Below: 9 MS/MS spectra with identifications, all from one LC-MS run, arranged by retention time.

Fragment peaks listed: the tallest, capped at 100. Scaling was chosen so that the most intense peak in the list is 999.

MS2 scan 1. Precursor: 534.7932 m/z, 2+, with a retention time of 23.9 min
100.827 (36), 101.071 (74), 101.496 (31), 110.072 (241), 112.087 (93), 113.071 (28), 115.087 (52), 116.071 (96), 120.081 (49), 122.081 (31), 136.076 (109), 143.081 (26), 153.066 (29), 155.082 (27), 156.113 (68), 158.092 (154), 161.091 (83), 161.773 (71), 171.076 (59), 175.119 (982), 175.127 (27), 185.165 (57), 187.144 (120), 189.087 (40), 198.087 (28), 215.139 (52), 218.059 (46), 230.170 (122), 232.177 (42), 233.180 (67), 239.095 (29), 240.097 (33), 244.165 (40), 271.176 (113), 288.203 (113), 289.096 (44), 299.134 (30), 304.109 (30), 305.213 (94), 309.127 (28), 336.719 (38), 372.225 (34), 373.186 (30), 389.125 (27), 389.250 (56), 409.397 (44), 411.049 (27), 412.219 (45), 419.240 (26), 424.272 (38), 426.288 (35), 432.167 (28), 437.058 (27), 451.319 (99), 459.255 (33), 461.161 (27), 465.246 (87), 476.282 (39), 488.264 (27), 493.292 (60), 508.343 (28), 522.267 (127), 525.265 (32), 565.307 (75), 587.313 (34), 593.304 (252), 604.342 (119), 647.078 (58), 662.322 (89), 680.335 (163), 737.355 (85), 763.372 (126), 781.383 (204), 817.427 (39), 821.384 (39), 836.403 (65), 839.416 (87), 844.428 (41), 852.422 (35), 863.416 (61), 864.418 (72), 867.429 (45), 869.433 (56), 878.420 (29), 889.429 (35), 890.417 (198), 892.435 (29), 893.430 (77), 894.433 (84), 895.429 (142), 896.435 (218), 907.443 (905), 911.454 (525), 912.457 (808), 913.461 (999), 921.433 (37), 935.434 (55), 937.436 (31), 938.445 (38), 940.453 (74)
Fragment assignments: 175.119 y1 +R, 288.203 y2 +I, 389.250 y3 +T, 476.282 y4 +S, 604.342 y6 +GA, 465.246 b1 +[+304.2071]-C[+57.0215], 522.267 b2 +G, 593.304 b3 +A, 680.335 b4 +S, 781.383 b5 +T, 158.092 y1-NH3, 271.176 y2-NH3, 372.225 y3-NH3, 459.255 y4-NH3, 587.313 y6-NH3, 662.322 b4-H2O, 763.372 b5-H2O, 565.307 a3, 112.087 Imm-R-NH3, 305.213 whole tag
Possible peptides:
- [+304.2071]-C[+57.0215]GASTIR | 99%
Elemental formula: C37[13C]7H78N12[15N]2O14S | Theoretical neutral mass: 1067.5718 Da | Precursor mass error: +0.0 ppm

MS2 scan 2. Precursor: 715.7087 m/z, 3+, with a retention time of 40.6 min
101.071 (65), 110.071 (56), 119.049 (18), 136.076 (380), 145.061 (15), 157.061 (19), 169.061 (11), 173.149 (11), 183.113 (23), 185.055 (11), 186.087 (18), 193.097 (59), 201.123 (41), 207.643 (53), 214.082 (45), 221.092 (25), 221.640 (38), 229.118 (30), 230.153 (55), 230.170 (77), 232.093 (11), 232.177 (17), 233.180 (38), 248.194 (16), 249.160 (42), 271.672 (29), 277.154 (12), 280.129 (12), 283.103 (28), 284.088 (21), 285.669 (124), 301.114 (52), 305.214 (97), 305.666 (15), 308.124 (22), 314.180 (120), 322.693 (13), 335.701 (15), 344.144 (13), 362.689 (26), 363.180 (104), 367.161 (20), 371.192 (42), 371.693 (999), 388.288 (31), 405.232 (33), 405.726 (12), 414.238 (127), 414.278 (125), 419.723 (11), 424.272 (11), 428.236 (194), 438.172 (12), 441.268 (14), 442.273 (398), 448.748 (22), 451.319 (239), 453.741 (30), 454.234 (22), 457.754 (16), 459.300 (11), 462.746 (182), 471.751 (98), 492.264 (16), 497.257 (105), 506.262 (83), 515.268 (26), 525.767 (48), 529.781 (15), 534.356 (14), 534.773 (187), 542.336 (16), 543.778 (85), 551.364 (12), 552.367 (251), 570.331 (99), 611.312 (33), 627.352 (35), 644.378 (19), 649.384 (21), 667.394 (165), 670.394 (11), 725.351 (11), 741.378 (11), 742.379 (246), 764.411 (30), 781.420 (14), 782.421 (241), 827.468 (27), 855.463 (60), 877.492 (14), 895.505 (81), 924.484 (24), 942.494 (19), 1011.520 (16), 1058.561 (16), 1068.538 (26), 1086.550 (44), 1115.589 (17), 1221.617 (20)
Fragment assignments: 451.319 y1 +K[+304.2071], 552.367 y2 +T, 667.394 y3 +D, 782.421 y4 +D, 895.505 y5 +L, 1058.561 y6 +Y, 1115.589 y7 +G, 442.273 b1 +[+304.2071]-H, 221.640 b1 2+, 570.331 b2 +Q, 285.669 b2 2+, 627.352 b3 +G, 314.180 b3 2+, 742.379 b4 +D, 371.693 b4 2+, 855.463 b5 +L, 428.236 b5 2+, 942.494 b6 +S, 471.751 b6 2+, 515.268 b7 2+ +S, 1086.550 b8 +G, 543.778 b8 2+, 534.356 y2-H2O, 649.384 y3-H2O, 764.411 y4-H2O, 877.492 y5-H2O, 277.154 b2-NH3 2+, 305.666 b3-NH3 2+, 725.351 b4-NH3, 362.689 b4-H2O 2+, 363.180 b4-NH3 2+, 419.723 b5-NH3 2+, 924.484 b6-H2O, 462.746 b6-H2O 2+, 1011.520 b7-H2O, 506.262 b7-H2O 2+, 1068.538 b8-H2O, 534.773 b8-H2O 2+, 414.278 a1, 542.336 a2, 827.468 a5, 145.061 int. SG, 183.113 int. LS-H2O, 186.087 int. QG, 193.097 int. GY-CO, 201.123 int. LS, 214.082 int. SSG-H2O, 221.092 int. GY, 229.118 int. DL, 232.093 int. SSG, 301.114 int. QGD, 308.124 int. SGY, 344.144 int. LDD, 101.071 Imm-Q, 110.071 Imm-H, 136.076 Imm-Y, 305.214 whole tag
Possible peptides:
- [+304.2071]-HQGDLSSGYLDDTK[+304.2071] selected as M+1 | 99%
Elemental formula: C80[13C]14H148N20[15N]4O32 | Theoretical neutral mass: 2143.1043 Da

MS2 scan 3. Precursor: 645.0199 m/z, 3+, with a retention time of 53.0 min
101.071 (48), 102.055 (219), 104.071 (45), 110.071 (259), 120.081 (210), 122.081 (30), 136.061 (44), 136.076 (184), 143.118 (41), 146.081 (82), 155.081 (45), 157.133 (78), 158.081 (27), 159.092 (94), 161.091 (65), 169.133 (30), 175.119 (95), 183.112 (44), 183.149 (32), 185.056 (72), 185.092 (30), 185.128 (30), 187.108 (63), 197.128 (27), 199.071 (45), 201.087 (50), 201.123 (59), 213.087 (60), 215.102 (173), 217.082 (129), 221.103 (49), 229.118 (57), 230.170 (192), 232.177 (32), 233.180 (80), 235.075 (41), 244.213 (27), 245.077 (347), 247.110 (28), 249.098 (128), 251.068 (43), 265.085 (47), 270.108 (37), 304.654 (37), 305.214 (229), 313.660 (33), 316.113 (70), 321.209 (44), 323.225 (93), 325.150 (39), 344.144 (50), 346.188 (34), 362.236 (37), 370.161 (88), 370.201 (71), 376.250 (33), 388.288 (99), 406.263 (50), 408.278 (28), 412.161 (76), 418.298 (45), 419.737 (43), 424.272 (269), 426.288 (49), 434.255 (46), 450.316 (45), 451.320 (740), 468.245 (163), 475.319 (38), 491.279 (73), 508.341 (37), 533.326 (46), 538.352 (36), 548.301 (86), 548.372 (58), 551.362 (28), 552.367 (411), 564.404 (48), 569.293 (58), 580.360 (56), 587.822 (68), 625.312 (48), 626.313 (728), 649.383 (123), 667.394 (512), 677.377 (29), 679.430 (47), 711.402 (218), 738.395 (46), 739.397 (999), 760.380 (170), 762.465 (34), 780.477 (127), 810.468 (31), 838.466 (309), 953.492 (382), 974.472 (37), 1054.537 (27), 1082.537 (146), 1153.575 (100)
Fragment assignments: 451.320 y1 +K[+304.2071], 552.367 y2 +T, 667.394 y3 +D, 780.477 y4 +I, 548.301 y7 2+ +DEA, 468.245 b1 +[+304.2071]-M[+31.9898], 569.293 b2 +T, 626.313 b3 +G, 739.397 b4 +L, 838.466 b5 +V, 953.492 b6 +D, 1082.537 b7 +E, 1153.575 b8 +A, 649.383 y3-H2O, 762.465 y4-H2O, 711.402 a4, 810.468 a5, 1054.537 a7, 157.133 int. AI-CO, 185.128 int. AI, 187.108 int. VD-CO, 199.071 int. DT-H2O, 201.087 int. EA, 201.123 int. ID-CO, 215.102 int. VD, 217.082 int. DT, 229.118 int. ID, 245.077 int. DE, 316.113 int. DEA, 344.144 int. VDE, 102.055 Imm-E, 305.214 whole tag
Possible peptides:
- [+304.2071]-M[+31.9898]TGLVDEAIDTK[+304.2071] | 90%
Elemental formula: C70[13C]14H143N15[15N]4O29S | Theoretical neutral mass: 1932.0371 Da | Precursor mass error: +0.4 ppm

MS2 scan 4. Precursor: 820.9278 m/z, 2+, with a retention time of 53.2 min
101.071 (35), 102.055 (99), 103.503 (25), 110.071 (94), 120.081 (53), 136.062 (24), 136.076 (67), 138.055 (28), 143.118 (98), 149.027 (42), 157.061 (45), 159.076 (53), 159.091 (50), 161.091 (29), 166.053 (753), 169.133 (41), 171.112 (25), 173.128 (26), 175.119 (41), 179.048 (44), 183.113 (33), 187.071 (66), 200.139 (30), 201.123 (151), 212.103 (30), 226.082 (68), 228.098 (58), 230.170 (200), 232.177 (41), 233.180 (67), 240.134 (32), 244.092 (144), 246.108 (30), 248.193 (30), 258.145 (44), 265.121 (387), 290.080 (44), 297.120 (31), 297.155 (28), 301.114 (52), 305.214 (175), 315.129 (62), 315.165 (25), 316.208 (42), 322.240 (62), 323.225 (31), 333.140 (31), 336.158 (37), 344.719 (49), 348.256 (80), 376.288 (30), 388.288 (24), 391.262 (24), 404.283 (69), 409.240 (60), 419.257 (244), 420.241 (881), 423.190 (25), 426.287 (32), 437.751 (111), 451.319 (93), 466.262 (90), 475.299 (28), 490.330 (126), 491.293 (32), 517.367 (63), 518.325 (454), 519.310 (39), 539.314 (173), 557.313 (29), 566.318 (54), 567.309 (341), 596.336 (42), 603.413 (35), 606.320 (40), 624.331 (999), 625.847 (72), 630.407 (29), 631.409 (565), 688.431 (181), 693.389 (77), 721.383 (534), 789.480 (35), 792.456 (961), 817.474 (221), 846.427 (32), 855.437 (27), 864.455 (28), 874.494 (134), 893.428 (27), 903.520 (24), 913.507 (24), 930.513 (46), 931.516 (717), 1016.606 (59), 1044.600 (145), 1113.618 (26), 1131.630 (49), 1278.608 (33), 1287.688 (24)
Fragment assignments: 166.053 y1 +M[+15.9949], 265.121 y2 +V, 336.158 y3 +A, 423.190 y4 +S, 419.257 b1 +[+304.2071]-N, 518.325 b2 +V, 631.409 b3 +I, 688.431 b4 +G, 817.474 b5 +E, 874.494 b6 +G, 931.516 b7 +G, 1044.600 b8 +I, 1131.630 b9 +S, 201.123 y2-CH4SO, 913.507 b7-H2O, 1113.618 b9-H2O, 1287.688 b11-H2O, 391.262 a1, 490.330 a2, 603.413 a3, 789.480 a5, 903.520 a7, 1016.606 a8, 226.082 int. GEG-H2O, 228.098 int. SSA-H2O, 240.134 int. GIS-H2O, 244.092 int. GEG, 246.108 int. SSA, 258.145 int. GIS, 301.114 int. GEGG, 315.165 int. GGIS, 333.140 int. SSSA, 102.055 Imm-E, 305.214 whole tag
Possible peptides:
- [+304.2071]-NVIGEGGISSSAVM[+15.9949] | 99%
Elemental formula: C62[13C]7H118N16[15N]2O25S | Theoretical neutral mass: 1639.8412 Da | Precursor mass error: -0.1 ppm

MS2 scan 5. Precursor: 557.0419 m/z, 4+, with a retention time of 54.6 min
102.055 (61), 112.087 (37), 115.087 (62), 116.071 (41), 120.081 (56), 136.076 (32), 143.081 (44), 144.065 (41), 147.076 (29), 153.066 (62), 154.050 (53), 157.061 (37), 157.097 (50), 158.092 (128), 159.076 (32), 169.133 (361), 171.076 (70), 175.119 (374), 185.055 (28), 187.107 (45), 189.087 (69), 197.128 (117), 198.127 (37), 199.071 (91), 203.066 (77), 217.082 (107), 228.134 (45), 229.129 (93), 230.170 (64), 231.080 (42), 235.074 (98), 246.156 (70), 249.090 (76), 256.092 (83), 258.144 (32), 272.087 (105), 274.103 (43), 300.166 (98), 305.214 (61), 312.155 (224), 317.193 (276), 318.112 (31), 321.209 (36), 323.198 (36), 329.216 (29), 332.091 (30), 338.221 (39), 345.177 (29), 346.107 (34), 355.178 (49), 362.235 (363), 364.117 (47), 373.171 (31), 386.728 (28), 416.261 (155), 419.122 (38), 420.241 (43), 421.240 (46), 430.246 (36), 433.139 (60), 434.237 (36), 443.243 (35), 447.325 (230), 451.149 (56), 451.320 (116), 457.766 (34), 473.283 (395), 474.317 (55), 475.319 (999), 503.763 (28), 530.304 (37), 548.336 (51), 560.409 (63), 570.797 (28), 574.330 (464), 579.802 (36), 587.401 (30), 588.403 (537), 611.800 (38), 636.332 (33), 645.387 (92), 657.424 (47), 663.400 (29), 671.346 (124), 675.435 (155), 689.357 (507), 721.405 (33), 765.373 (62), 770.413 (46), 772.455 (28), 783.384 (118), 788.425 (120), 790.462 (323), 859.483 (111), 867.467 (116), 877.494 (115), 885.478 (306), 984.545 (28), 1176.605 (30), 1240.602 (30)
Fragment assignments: 175.119 y1 +R, 246.156 y2 +A, 317.193 y3 +A, 416.261 y4 +V, 473.283 y5 +G, 574.330 y6 +T, 689.357 y7 +D, 788.425 y8 +V, 885.478 y9 +P, 443.243 y9 2+, 984.545 y10 +V, 362.235 b1 +[+304.2071]-G, 475.319 b2 +L, 588.403 b3 +L, 675.435 b4 +S, 790.462 b5 +D, 877.494 b6 +S, 1240.602 b9 +M[+15.9949]TD, 158.092 y1-NH3, 229.129 y2-NH3, 300.166 y3-NH3, 671.346 y7-H2O, 770.413 y8-H2O, 867.467 y9-H2O, 434.237 y9-H2O 2+, 657.424 b4-H2O, 772.455 b5-H2O, 859.483 b6-H2O, 1176.605 b9-CH4SO, 447.325 a2, 560.409 a3, 115.087 int. AA-CO, 143.081 int. AA, 157.097 int. GV, 159.076 int. TG, 169.133 int. VP-CO, 185.055 int. SD-H2O, 189.087 int. TD-CO, 197.128 int. VP, 199.071 int. TD-H2O, 203.066 int. SD, 217.082 int. TD, 228.134 int. GVA, 231.080 int. M[+15.9949]T-H2O, 235.074 int. SM[+15.9949], 249.090 int. M[+15.9949]T, 256.092 int. DTG-H2O, 258.144 int. TGV, 274.103 int. DTG, 312.155 int. DVP, 346.107 int. M[+15.9949]TD-H2O, 364.117 int. M[+15.9949]TD, 373.171 int. VDTG, 451.149 int. DSM[+15.9949]T, 112.087 Imm-R-NH3, 305.214 whole tag
Possible peptides:
- [+304.2071]-GLLSDSM[+15.9949]TDVPVDTGVAAR selected as M+1 | 99%
Elemental formula: C87[13C]7H159N23[15N]2O34S | Theoretical neutral mass: 2223.1378 Da

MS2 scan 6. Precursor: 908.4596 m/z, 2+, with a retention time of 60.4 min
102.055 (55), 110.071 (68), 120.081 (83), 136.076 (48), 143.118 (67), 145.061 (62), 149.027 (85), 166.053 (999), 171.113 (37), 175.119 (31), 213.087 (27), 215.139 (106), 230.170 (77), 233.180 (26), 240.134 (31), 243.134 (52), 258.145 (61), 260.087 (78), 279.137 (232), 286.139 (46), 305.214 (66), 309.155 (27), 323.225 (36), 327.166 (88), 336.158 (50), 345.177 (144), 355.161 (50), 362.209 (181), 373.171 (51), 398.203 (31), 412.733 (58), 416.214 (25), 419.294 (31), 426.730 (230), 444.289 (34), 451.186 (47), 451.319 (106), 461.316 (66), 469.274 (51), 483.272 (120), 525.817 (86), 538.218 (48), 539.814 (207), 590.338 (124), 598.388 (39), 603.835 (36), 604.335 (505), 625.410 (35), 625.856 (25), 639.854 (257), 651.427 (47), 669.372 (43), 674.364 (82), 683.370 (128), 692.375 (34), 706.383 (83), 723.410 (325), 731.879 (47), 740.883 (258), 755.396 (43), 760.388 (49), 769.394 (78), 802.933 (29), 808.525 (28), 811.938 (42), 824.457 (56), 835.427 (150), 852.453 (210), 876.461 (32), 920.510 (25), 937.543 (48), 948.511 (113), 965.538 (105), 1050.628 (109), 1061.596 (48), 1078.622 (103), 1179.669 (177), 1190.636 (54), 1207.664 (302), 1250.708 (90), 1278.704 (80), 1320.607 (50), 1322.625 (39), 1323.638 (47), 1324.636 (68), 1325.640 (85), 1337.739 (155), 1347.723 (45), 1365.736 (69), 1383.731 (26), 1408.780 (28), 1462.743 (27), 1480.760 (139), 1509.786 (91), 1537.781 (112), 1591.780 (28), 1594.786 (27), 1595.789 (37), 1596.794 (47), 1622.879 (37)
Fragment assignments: 166.053 y1 +M[+15.9949], 279.137 y2 +I, 336.158 y3 +G, 451.186 y4 +D, 538.218 y5 +S, 461.316 b1 +[+304.2071]-R, 723.410 b3 +FD, 852.453 b4 +E, 965.538 b5 +I, 1078.622 b6 +L, 539.814 b6 2+, 1207.664 b7 +E, 604.335 b7 2+, 1278.704 b8 +A, 639.854 b8 2+, 1365.736 b9 +S, 683.370 b9 2+, 1480.760 b10 +D, 740.883 b10 2+, 1537.781 b11 +G, 769.394 b11 2+, 215.139 y2-CH4SO, 706.383 b3-NH3, 835.427 b4-NH3, 948.511 b5-NH3, 1061.596 b6-NH3, 1190.636 b7-NH3, 1347.723 b9-H2O, 674.364 b9-H2O 2+, 1462.743 b10-H2O, 731.879 b10-H2O 2+, 760.388 b11-H2O 2+, 824.457 a4, 937.543 a5, 1050.628 a6, 1179.669 a7, 1250.708 a8, 1337.739 a9, 1509.786 a11, 876.461 p-CH4SO 2+, 143.118 int. GI-CO, 171.113 int. GI, 243.134 int. EI, 260.087 int. SDG, 286.139 int. DGI, 373.171 int. SDGI, 102.055 Imm-E, 120.081 Imm-F, 305.214 whole tag
Possible peptides:
- [+304.2071]-RFDEILEASDGIM[+15.9949] | 99%
Elemental formula: C72[13C]7H127N17[15N]2O27S | Theoretical neutral mass: 1814.9045 Da | Precursor mass error: +0.1 ppm

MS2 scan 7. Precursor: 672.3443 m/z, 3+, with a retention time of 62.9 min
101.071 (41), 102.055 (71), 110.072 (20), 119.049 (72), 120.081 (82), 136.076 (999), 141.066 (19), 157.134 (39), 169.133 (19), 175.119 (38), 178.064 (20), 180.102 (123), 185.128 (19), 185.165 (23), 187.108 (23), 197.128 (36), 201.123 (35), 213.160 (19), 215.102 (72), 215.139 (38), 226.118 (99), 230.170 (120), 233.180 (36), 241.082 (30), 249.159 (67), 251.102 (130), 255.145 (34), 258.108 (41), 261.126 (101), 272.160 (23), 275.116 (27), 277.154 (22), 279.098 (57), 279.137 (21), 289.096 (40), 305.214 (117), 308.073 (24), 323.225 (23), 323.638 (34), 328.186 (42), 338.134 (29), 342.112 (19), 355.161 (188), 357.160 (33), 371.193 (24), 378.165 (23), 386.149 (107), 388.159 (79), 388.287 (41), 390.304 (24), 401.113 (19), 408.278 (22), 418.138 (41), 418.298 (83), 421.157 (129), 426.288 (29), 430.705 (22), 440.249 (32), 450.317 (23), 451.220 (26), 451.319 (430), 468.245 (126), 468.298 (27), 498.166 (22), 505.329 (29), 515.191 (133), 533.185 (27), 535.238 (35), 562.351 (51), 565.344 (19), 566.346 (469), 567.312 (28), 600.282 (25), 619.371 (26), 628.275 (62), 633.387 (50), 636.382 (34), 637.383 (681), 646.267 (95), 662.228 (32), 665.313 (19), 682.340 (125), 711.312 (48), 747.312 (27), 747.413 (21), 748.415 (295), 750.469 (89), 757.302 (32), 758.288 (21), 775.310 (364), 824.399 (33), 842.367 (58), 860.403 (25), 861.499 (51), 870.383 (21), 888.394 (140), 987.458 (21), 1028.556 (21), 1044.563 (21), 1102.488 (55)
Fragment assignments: 451.319 y1 +K[+304.2071], 566.346 y2 +D, 637.383 y3 +A, 750.469 y4 +I, 1028.556 y6 +DY, 261.126 b2 +LM[+15.9949], 421.157 b3 +C[+57.0215], 646.267 b5 +PQ, 775.310 b6 +E, 888.394 b7 +I, 987.458 b8 +V, 1102.488 b9 +D, 619.371 y3-H2O, 197.128 b2-CH4SO, 357.160 b3-CH4SO, 711.312 b6-CH4SO, 757.302 b6-H2O, 758.288 b6-NH3, 824.399 b7-CH4SO, 870.383 b7-H2O, 747.312 a6, 860.403 a7, 157.134 int. IA-CO, 185.128 int. IA, 185.165 int. IV-CO, 187.108 int. VD-CO, 213.160 int. IV, 215.102 int. VD, 226.118 int. PQ, 249.159 int. YI-CO, 251.102 int. DY-CO, 258.108 int. QE, 277.154 int. YI, 279.098 int. DY, 308.073 int. M[+15.9949]C[+57.0215], 328.186 int. IVD, 355.161 int. PQE, 371.193 int. QEI, 378.165 int. VDY, 386.149 int. C[+57.0215]PQ, 468.245 int. PQEI, 515.191 int. C[+57.0215]PQE, 533.185 int. M[+15.9949]C[+57.0215]PQ, 567.312 int. PQEIV, 682.340 int. PQEIVD, 101.071 Imm-Q, 102.055 Imm-E, 136.076 Imm-Y, 305.214 whole tag
Possible peptides:
- LM[+15.9949]C[+57.0215]PQEIVDYIADK[+304.2071] | 99%
Elemental formula: C82[13C]7H144N18[15N]2O28S2 | Theoretical neutral mass: 2014.0076 Da | Precursor mass error: +1.7 ppm

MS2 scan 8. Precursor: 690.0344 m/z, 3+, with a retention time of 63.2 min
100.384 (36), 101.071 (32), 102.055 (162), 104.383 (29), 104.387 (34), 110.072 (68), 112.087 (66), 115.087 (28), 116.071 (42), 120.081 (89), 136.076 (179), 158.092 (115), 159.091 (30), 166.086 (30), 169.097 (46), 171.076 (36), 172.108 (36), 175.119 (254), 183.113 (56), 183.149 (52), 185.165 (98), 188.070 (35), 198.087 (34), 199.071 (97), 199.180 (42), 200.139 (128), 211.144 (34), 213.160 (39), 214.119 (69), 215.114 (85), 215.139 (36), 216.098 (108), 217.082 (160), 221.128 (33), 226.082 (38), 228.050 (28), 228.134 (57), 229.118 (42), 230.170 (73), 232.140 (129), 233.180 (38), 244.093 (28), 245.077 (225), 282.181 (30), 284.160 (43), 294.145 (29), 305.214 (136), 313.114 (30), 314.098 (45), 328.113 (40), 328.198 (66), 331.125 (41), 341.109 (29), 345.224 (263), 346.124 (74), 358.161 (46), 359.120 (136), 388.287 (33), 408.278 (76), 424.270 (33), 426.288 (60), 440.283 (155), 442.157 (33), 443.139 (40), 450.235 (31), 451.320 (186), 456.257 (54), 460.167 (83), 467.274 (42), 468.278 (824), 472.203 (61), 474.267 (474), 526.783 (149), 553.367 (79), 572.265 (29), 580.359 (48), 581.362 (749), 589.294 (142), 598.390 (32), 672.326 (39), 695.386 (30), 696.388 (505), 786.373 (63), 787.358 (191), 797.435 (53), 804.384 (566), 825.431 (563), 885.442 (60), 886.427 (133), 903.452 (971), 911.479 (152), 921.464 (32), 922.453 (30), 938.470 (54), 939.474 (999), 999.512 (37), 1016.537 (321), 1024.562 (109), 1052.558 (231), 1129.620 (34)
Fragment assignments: 175.119 y1 +R, 232.140 y2 +G, 345.224 y3 +L, 474.267 y4 +E, 589.294 y5 +D, 804.384 y7 +NT, 903.452 y8 +V, 1016.537 y9 +I, 1129.620 y10 +L, 468.278 b1 +[+304.2071]-Y, 581.362 b2 +I, 696.388 b3 +N[+0.9840], 825.431 b4 +E, 939.474 b5 +N, 1052.558 b6 +L, 158.092 y1-NH3, 215.114 y2-NH3, 328.198 y3-NH3, 456.257 y4-H2O, 572.265 y5-NH3, 672.326 y6-H2O, 786.373 y7-H2O, 787.358 y7-NH3, 885.442 y8-H2O, 886.427 y8-NH3, 999.512 y9-NH3, 921.464 b5-H2O, 922.453 b5-NH3, 440.283 a1, 553.367 a2, 797.435 a4, 911.479 a5, 1024.562 a6, 185.165 int. IV-CO, 198.087 int. NT-H2O, 199.071 int. TD-H2O, 200.139 int. NL-CO, 213.160 int. IV, 214.119 int. VN, 216.098 int. NT, 217.082 int. TD, 226.082 int. EN-H2O, 228.134 int. NL, 229.118 int. IN[+0.9840], 244.093 int. EN, 245.077 int. N[+0.9840]E, 313.114 int. NTD-H2O, 328.113 int. TDE-H2O, 331.125 int. NTD, 341.109 int. N[+0.9840]EN-H2O, 346.124 int. TDE, 358.161 int. IN[+0.9840]E, 359.120 int. N[+0.9840]EN, 460.167 int. NTDE, 472.203 int. IN[+0.9840]EN, 102.055 Imm-E, 112.087 Imm-R-NH3, 136.076 Imm-Y, 305.214 whole tag
Possible peptides:
- [+304.2071]-YIN[+0.9840]ENLIVNTDELGR | 99%
Elemental formula: C84[13C]7H147N21[15N]2O31 | Theoretical neutral mass: 2067.0809 Da | Precursor mass error: +0.2 ppm

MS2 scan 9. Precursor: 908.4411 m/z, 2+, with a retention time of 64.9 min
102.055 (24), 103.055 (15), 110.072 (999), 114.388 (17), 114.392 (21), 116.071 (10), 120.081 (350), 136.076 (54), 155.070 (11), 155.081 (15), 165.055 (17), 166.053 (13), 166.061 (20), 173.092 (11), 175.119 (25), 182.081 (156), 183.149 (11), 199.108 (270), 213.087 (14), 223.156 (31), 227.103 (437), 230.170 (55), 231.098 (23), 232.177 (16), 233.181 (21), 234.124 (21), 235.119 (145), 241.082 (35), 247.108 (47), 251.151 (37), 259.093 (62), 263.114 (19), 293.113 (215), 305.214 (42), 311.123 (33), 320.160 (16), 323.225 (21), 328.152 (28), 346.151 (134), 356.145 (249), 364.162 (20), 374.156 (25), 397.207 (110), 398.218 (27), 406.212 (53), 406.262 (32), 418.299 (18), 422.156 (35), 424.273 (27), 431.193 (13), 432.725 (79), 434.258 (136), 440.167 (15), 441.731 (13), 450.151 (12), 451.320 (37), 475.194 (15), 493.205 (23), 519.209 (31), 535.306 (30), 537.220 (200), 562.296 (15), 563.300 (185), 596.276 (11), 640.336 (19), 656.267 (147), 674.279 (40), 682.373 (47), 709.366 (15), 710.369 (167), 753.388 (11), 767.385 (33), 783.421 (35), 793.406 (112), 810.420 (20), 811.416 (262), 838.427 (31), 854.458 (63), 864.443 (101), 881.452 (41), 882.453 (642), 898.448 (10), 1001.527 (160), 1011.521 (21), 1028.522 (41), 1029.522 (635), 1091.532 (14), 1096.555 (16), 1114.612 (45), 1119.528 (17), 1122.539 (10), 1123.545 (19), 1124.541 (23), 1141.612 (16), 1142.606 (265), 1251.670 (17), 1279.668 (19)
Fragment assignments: 182.081 y1 +Y, 311.123 y2 +E, 440.167 y3 +E, 537.220 y4 +P, 674.279 y5 +H, 434.258 b1 +[+304.2071]-E, 563.300 b2 +E, 710.369 b3 +F, 811.416 b4 +T, 882.453 b5 +A, 1029.522 b6 +F, 1142.606 b7 +L, 1279.668 b8 +H, 640.336 b8 2+, 753.388 b10 2+ +PE, 293.113 y2-H2O, 422.156 y3-H2O, 519.209 y4-H2O, 656.267 y5-H2O, 793.406 b4-H2O, 864.443 b5-H2O, 1011.521 b6-H2O, 406.262 a1, 535.306 a2, 682.373 a3, 783.421 a4, 854.458 a5, 1001.527 a6, 1114.612 a7, 1251.670 a8, 155.081 int. TA-H2O, 173.092 int. TA, 199.108 int. PE-CO, 223.156 int. LH-CO, 227.103 int. PE, 231.098 int. EE-CO, 235.119 int. HP, 241.082 int. EE-H2O, 251.151 int. LH, 259.093 int. EE, 320.160 int. FTA, 346.151 int. HPE-H2O, 356.145 int. PEE, 364.162 int. HPE, 398.218 int. FLH, 493.205 int. HPEE, 102.055 Imm-E, 110.072 Imm-H, 120.081 Imm-F, 136.076 Imm-Y, 305.214 whole tag
Possible peptides:
- [+304.2071]-EEFTAFLHPEEY | 99%
Elemental formula: C79[13C]7H119N15[15N]2O26 | Theoretical neutral mass: 1814.8688 Da | Precursor mass error: -0.6 ppm

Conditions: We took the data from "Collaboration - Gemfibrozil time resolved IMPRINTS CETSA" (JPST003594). In terms of species, the sample is from Homo sapiens. The peptides come from proteins digested with trypsin. These are HCD spectra acquired on Q Exactive.